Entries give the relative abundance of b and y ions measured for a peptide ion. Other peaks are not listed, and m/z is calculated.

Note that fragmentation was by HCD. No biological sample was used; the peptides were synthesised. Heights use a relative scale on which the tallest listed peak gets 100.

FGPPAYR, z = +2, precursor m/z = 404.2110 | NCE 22
175.1190[0.53] = y1
205.0972[6.81] = b2
253.6397[2.18] = y4++
302.1661[100.00] = y5++
330.6768[4.29] = y6++
338.1823[0.45] = y2
399.2027[0.15] = b4
409.2194[1.43] = y3
506.2722[22.72] = y4
603.3250[16.76] = y5
633.3031[0.11] = b6
660.3464[14.25] = y6

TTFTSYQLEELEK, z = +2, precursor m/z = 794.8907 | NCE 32
147.1128[28.66] = y1
203.1026[94.92] = b2
276.1554[27.05] = y2
350.1711[19.06] = b3
389.2395[36.45] = y3
444.7373[1.16] = y7++
451.2187[13.12] = b4
518.2820[53.81] = y4
526.2689[3.48] = y8++
538.2507[2.33] = b5
620.3088[2.24] = y10++
647.3246[54.20] = y5
693.8430[2.00] = y11++
701.3141[1.71] = b6
760.4087[65.04] = y6
829.3727[2.08] = b7
888.4673[47.44] = y7
942.4567[0.81] = b8
1051.5306[64.84] = y8
1138.5626[100.00] = y9
1239.6104[81.05] = y10
1386.6787[43.09] = y11
1487.7264[1.51] = y12

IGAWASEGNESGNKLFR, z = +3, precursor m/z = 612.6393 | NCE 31
171.1128[38.50] = b2
175.1190[17.52] = y1
242.1499[17.19] = b3
322.1874[9.33] = y2
411.2350[3.24] = y7++
428.2292[4.68] = b4
435.2714[8.94] = y3
499.2664[3.96] = b5
561.2885[22.08] = y10++
625.8098[19.91] = y11++
669.3259[71.68] = y12++
704.8444[100.00] = y13++
715.3409[4.59] = b7
734.4308[8.85] = y6
797.8840[36.52] = y14++
821.4628[17.76] = y7
833.4026[14.20] = y15++
861.9133[47.14] = y16++
950.5054[5.15] = y8
1121.5698[12.24] = y10
1337.6444[5.46] = y12
1408.6815[3.81] = y13

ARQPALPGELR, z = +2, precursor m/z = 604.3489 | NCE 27
175.1190[41.55] = y1
228.1455[25.46] = b2
288.2030[99.71] = y2
356.2041[14.03] = b3
571.3198[19.48] = y5
637.3780[19.34] = b6
852.4938[33.54] = y8
920.4948[100.00] = b9
980.5524[28.27] = y9
1033.5789[12.21] = b10

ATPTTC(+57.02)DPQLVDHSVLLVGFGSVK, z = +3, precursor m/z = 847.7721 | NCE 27
147.1128[7.25] = y1
173.0921[32.07] = b2
246.1812[3.88] = y2
333.2133[2.49] = y3
371.1925[3.14] = b4
390.2347[6.19] = y4
472.2402[1.83] = b5
537.3031[3.65] = y5
594.3246[30.93] = y6
621.8639[16.24] = y12++
632.2708[1.74] = b6
679.3774[6.60] = y13++
693.3930[19.75] = y7
728.9116[4.31] = y14++
806.4771[21.75] = y8
898.0093[100.00] = y17++
919.5612[22.84] = y9
955.5227[23.12] = y18++
974.4958[1.53] = b18++
1018.6295[10.44] = y10
1035.5381[43.23] = y19++
1086.0619[78.15] = y20++
1105.6616[12.28] = y11
1136.5857[34.59] = y21++
1185.1121[69.06] = y22++
1235.6360[2.21] = y23++
1242.7205[6.85] = y12
1357.7474[9.45] = y13
1456.8158[4.87] = y14
1795.0112[2.15] = y17

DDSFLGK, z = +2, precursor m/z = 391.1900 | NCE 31
147.1128[26.32] = y1
204.1343[100.00] = y2
231.0612[34.30] = b2
317.2183[62.06] = y3
318.0932[7.57] = b3
464.2867[20.41] = y4
551.3188[47.73] = y5
666.3457[17.15] = y6

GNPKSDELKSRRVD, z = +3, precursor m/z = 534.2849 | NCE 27
134.0448[2.11] = y1
172.0717[21.22] = b2
437.2669[14.33] = y7++
501.7882[11.12] = y8++
599.2784[4.19] = b6
602.8177[46.92] = y10++
666.8651[17.22] = y11++
715.3915[100.00] = y12++
728.3210[4.17] = b7

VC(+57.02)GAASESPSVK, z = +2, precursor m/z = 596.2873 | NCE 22
147.1128[4.14] = y1
246.1812[0.62] = y2
260.1064[73.44] = b2
317.1278[11.76] = b3
333.2133[0.57] = y3
388.1649[22.44] = b4
430.2660[8.85] = y4
459.2020[13.48] = b5
466.7378[0.74] = y10++
517.2980[10.77] = y5
546.2341[2.37] = b6
546.7531[59.08] = y11++
646.3406[10.81] = y6
675.2767[3.79] = b7
733.3727[32.08] = y7
762.3087[2.78] = b8
804.4098[35.57] = y8
875.4469[9.09] = y9
932.4683[100.00] = y10
946.3935[0.71] = b10
1045.4619[2.26] = b11
1092.4990[4.30] = y11

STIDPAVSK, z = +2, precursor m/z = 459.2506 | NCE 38
147.1128[9.00] = y1
189.0870[23.28] = b2
234.1448[39.38] = y2
251.1552[6.20] = y5++
308.6687[0.41] = y6++
333.2133[27.81] = y3
404.2504[11.30] = y4
417.1980[0.87] = b4
501.3031[100.00] = y5
585.2878[0.46] = b6
616.3301[21.30] = y6
729.4141[9.08] = y7
830.4618[0.44] = y8

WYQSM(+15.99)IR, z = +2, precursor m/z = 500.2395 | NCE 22
175.1190[6.65] = y1
288.2030[6.51] = y2
325.6682[2.38] = y5++
350.1499[24.68] = b2
407.1998[2.92] = y6++
435.2384[3.46] = y3
478.2085[6.34] = b3
522.2704[29.79] = y4
565.2405[0.90] = b4
650.3290[100.00] = y5
813.3923[38.43] = y6

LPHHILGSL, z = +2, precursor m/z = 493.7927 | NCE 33
110.0706[16.67] = imm(H)
132.1019[92.43] = y1
211.1441[13.37] = b2
219.1339[82.23] = y2
243.1346[3.71] = b4++
276.1554[17.16] = y3
299.6766[13.34] = b5++
348.2030[14.95] = b3
356.2187[4.92] = b6++
384.7294[9.48] = b7++
389.2395[6.00] = y4
428.2454[23.46] = b8++
437.2507[36.30] = y8++
485.2619[100.00] = b4
598.3460[77.98] = b5
639.3824[13.49] = y6
711.4301[24.18] = b6
768.4515[17.72] = b7
776.4413[22.39] = y7
855.4835[18.68] = b8
873.4941[23.01] = y8

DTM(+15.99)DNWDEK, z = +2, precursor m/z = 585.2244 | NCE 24
147.1128[22.80] = y1
217.0819[34.94] = b2
276.1554[39.11] = y2
364.1173[10.01] = b3
391.1823[35.42] = y3
477.1871[74.95] = y7++
479.1442[11.47] = b4
527.7109[38.87] = y8++
593.1872[9.57] = b5
691.3046[31.88] = y5
779.2665[11.65] = b6
806.3315[100.00] = y6
894.2934[3.04] = b7
953.3669[84.67] = y7
1023.3360[3.37] = b8